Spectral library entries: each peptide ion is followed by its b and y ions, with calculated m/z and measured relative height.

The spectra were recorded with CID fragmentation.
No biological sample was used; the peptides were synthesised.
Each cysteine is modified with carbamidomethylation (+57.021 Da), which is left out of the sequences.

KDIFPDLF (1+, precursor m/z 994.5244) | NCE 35
-----
279.170,0.1 "y2"
357.213,2.2 "b3"
394.197,0.2 "y3"
491.250,22.3 "y4"
504.282,31.4 "b4"
601.334,3.3 "b5"
638.318,19.0 "y5"
716.361,47.2 "b6"
751.403,3.4 "y6"
829.445,100.0 "b7"
866.429,3.0 "y7"
-----

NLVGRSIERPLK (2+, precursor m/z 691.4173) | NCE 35
-----
228.134,1.1 "b2"
260.197,1.4 "y2"
314.182,0.8 "b6^2+"
327.203,1.2 "b3"
357.250,2.4 "y3"
378.242,1.4 "y6^2+"
384.224,0.1 "b4"
435.246,8.7 "b8^2+"
513.296,12.4 "b9^2+"
513.351,12.4 "y4"
528.320,4.4 "y9^2+"
540.325,3.6 "b5"
561.823,2.2 "b10^2+"
577.854,3.2 "y10^2+"
618.365,8.6 "b11^2+"
627.357,100.0 "b6"
634.396,5.2 "y11^2+"
642.393,5.9 "y5"
740.441,2.5 "b7"
755.477,1.7 "y6"
842.509,4.6 "y7"
869.484,6.5 "b8"
998.611,1.0 "y8"
1025.585,2.5 "b9"
1055.632,0.6 "y9"
1122.638,3.6 "b10"
1154.700,0.4 "y10"
1235.722,2.4 "b11"
1267.784,0.1 "y11"
-----

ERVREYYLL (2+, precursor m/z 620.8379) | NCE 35
-----
245.186,7.4 "y2"
271.164,3.5 "b4^2+"
286.151,3.2 "b2"
335.685,8.3 "b5^2+"
385.219,1.4 "b3"
408.249,3.3 "y3"
417.217,6.0 "b6^2+"
428.732,0.4 "y6^2+"
478.266,0.8 "y7^2+"
498.749,19.6 "b7^2+"
541.320,29.9 "b4"
555.291,45.7 "b8^2+"
556.317,100.0 "y8^2+"
571.313,2.5 "y4"
670.363,2.6 "b5"
700.355,0.2 "y5"
833.426,0.9 "b6"
856.456,2.9 "y6"
955.525,9.7 "y7"
996.490,1.6 "b7"
1109.574,0.8 "b8"
-----

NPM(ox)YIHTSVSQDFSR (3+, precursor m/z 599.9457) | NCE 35
-----
175.119,2.6 "y1"
205.113,0.1 "y3^2+"
212.103,4.2 "b2"
262.151,4.0 "y2"
359.138,4.2 "b3"
370.172,15.7 "y6^2+"
386.676,5.7 "b6^2+"
409.219,18.6 "y3"
419.706,6.1 "y7^2+"
437.200,9.7 "b7^2+"
463.222,8.6 "y8^2+"
480.716,12.4 "b8^2+"
513.746,13.5 "y9^2+"
522.202,10.1 "b4"
524.246,37.0 "y4"
530.250,14.3 "b9^2+"
582.276,100.0 "y10^2+"
635.286,8.1 "b5"
637.795,10.1 "b11^2+"
638.818,7.2 "y11^2+"
652.305,25.5 "y5"
695.309,13.1 "b12^2+"
720.349,32.2 "y12^2+"
739.337,64.1 "y6"
768.843,5.8 "b13^2+"
772.345,5.7 "b6"
793.867,37.1 "y13^2+"
812.359,6.2 "b14^2+"
838.405,15.2 "y7"
842.393,13.6 "y14^2+"
873.392,1.4 "b7"
925.437,9.8 "y8"
960.424,7.0 "b8"
1026.485,4.5 "y9"
1059.493,6.8 "b9"
1146.525,0.4 "b10"
1163.544,0.3 "y10"
-----

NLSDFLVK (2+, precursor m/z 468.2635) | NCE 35
-----
147.113,2.2 "y1"
228.134,25.2 "b2"
246.181,2.1 "y2"
311.184,0.1 "y5^2+"
315.166,2.6 "b3"
354.700,0.4 "y6^2+"
359.265,0.9 "y3"
411.242,5.3 "y7^2+"
430.193,3.9 "b4"
506.334,4.7 "y4"
577.262,0.6 "b5"
621.361,9.2 "y5"
690.346,3.1 "b6"
708.393,100.0 "y6"
789.414,4.8 "b7"
821.477,1.4 "y7"
-----

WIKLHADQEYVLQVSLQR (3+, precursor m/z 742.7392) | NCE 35
-----
252.150,0.3 "y4^2+"
271.178,1.7 "b4^2+"
300.171,4.3 "b2"
303.178,6.5 "y2"
365.714,0.8 "y6^2+"
375.227,2.2 "b6^2+"
416.262,22.6 "y3"
422.256,6.1 "y7^2+"
428.266,2.2 "b3"
432.740,2.7 "b7^2+"
471.790,2.1 "y8^2+"
496.769,3.9 "b8^2+"
503.294,69.3 "y4"
541.350,3.0 "b4"
553.322,5.4 "y9^2+"
561.291,13.3 "b9^2+"
602.362,54.1 "y5"
617.843,3.4 "y10^2+"
642.822,46.6 "b10^2+"
678.409,21.7 "b5"
681.872,4.9 "y11^2+"
692.356,56.4 "b11^2+"
730.421,71.0 "y6"
749.446,8.8 "b6"
774.904,1.8 "y13^2+"
812.928,80.8 "b13^2+"
843.434,59.4 "y14^2+"
843.505,59.4 "y7"
862.462,100.0 "b14^2+"
864.473,9.0 "b7"
899.976,4.5 "y15^2+"
905.978,46.1 "b15^2+"
942.573,24.5 "y8"
962.520,18.6 "b16^2+"
964.023,12.2 "y16^2+"
992.531,3.4 "b8"
1020.565,3.0 "y17^2+"
1026.549,27.6 "b17^2+"
1105.636,8.9 "y9"
1121.574,4.1 "b9"
1234.679,3.0 "y10"
1284.637,3.0 "b10"
1362.738,0.7 "y11"
1383.706,4.1 "b11"
1477.765,0.2 "y12"
1496.790,2.7 "b12"
1624.848,0.4 "b13"
-----

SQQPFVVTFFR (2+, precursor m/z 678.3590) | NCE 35
-----
216.098,7.9 "b2"
322.187,2.7 "y2"
335.190,0.1 "y5^2+"
344.156,13.8 "b3"
441.209,0.5 "b4"
458.258,0.9 "y7^2+"
469.256,5.2 "y3"
506.784,1.2 "y8^2+"
570.303,39.4 "y4"
570.814,39.4 "y9^2+"
588.278,1.7 "b5"
634.843,0.9 "y10^2+"
669.372,32.2 "y5"
687.346,4.5 "b6"
768.440,4.6 "y6"
786.414,9.1 "b7"
887.462,3.3 "b8"
915.509,2.9 "y7"
1012.561,100.0 "y8"
1034.531,1.7 "b9"
1140.620,24.0 "y9"
1181.599,1.3 "b10"
-----

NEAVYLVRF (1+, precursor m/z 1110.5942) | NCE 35
-----
315.130,2.2 "b3"
322.187,0.8 "y2"
414.198,6.3 "b4"
421.256,1.5 "y3"
534.340,3.0 "y4"
577.262,5.7 "b5"
690.346,9.0 "b6"
697.403,5.1 "y5"
789.414,5.4 "b7"
796.472,3.8 "y6"
867.509,100.0 "y7"
945.515,33.6 "b8"
996.551,3.3 "y8"
-----